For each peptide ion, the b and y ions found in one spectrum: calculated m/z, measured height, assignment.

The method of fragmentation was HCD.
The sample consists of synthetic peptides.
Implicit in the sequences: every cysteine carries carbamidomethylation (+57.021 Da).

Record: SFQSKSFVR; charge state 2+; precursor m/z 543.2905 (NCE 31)
175.119 20 y1
235.108 26 b2
274.187 2 y2
363.166 10 b3
421.256 8 y3
426.240 24 y7^2
450.198 4 b4
499.775 23 y8^2
508.288 47 y4
636.383 34 y5
665.325 3 b6
723.415 100 y6
851.473 73 y7

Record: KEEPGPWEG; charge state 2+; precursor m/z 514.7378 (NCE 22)
205.082 20 y2
258.145 5 b2
319.661 9 b6^2
387.187 77 b3
391.161 4 y3
412.701 18 b7^2
477.222 69 b8^2
484.240 4 b4
488.214 10 y4
541.262 23 b5
545.235 5 y5
638.314 12 b6
642.288 62 y6
771.331 4 y7
824.394 100 b7
953.436 2 b8

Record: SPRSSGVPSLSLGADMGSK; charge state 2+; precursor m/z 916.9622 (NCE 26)
147.113 11 y1
234.145 11 y2
291.166 17 y3
341.193 13 b3
422.207 100 y4
537.234 14 y5
613.330 19 b13^2
665.292 35 y7
671.347 78 b7
843.909 15 b18^2
865.408 45 y9
968.516 17 b10
1055.548 13 b11
1162.577 72 y12
1168.632 14 b12
1411.718 55 b15

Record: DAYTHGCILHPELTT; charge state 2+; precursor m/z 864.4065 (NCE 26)
120.066 1 y1
187.071 4 b2
221.113 5 y2
334.197 4 y3
350.135 12 b3
451.182 11 b4
463.240 2 y4
542.279 8 y9^2
560.293 100 y5
584.764 15 b10^2
588.241 19 b5
639.319 34 y11^2
645.263 8 b6
689.843 25 y12^2
697.352 23 y6
697.812 69 b12^2
754.354 94 b13^2
771.375 18 y13^2
804.877 63 b14^2
806.893 18 y14^2
810.436 8 y7
918.377 14 b8
923.520 5 y8
1031.462 35 b9
1083.550 5 y9
1140.572 43 y10
1168.520 72 b10
1277.631 12 y11
1378.678 5 y12

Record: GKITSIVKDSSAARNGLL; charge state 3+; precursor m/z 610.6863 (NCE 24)
132.102 21 y1
186.124 48 b2
299.208 19 b3
400.255 6 b4
471.785 7 b9^2
515.301 4 b10^2
558.817 4 b11^2
566.309 9 y11^2
594.335 6 b12^2
615.844 11 y12^2
643.389 9 y6
672.386 7 y13^2
699.440 8 b7
714.426 10 y7
715.902 23 y14^2
766.426 74 y15^2
793.436 10 b16^2
801.458 11 y8
822.968 100 y16^2
849.979 26 b17^2
888.490 9 y9
1003.517 9 y10
1131.612 5 y11

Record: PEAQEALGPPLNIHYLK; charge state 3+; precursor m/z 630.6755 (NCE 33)
147.113 59 y1
227.103 49 b2
260.197 16 y2
298.140 33 b3
426.198 14 b4
499.295 16 y8^2
547.821 100 y9^2
555.241 35 b5
560.319 46 y4
576.332 22 y10^2
626.278 75 b6
796.384 59 b8
900.530 22 y7
997.583 97 y8
1094.636 27 y9
1151.657 29 y10

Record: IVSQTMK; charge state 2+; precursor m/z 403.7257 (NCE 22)
147.113 2 y1
213.160 21 b2
278.153 1 y2
300.192 1 b3
347.184 1 y6^2
379.201 2 y3
507.260 1 y4
594.292 100 y5
693.360 31 y6

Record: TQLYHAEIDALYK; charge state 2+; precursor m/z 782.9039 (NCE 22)
147.113 27 y1
230.114 69 b2
310.176 60 y2
343.198 66 b3
423.260 12 y3
494.297 63 y4
506.261 48 b4
530.277 17 y9^2
536.259 9 b9^2
571.777 22 b10^2
609.324 11 y5
611.809 33 y10^2
643.320 48 b5
668.351 82 y11^2
714.357 26 b6
722.408 17 y6
843.400 13 b7
851.451 27 y7
922.488 75 y8
956.484 23 b8
1059.547 100 y9
1071.510 63 b9
1142.548 24 b10
1222.610 63 y10
1255.632 59 b11
1335.694 38 y11
1418.695 27 b12

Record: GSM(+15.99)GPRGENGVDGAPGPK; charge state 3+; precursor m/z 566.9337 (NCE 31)
145.061 3 b2
147.113 4 y1
199.624 2 y4^2
244.166 5 y2
292.096 3 b3
398.240 30 y4
451.693 3 b9^2
480.204 5 b10^2
526.298 28 y6
602.271 2 b6
641.325 100 y7
675.842 10 y14^2
704.352 36 y15^2
740.394 7 y8
777.870 12 y16^2
788.336 5 b8
797.415 6 y9
902.378 6 b9
959.400 22 b10

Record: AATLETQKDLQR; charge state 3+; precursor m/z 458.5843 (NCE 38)
143.081 57 b2
175.119 100 y1
244.129 21 b3
303.178 13 y2
416.262 77 y3
444.749 46 y7^2
509.270 29 y8^2
531.289 85 y4
565.812 28 y9^2
616.336 35 y10^2
659.383 88 y5
787.442 47 y6
888.490 75 y7
1017.532 53 y8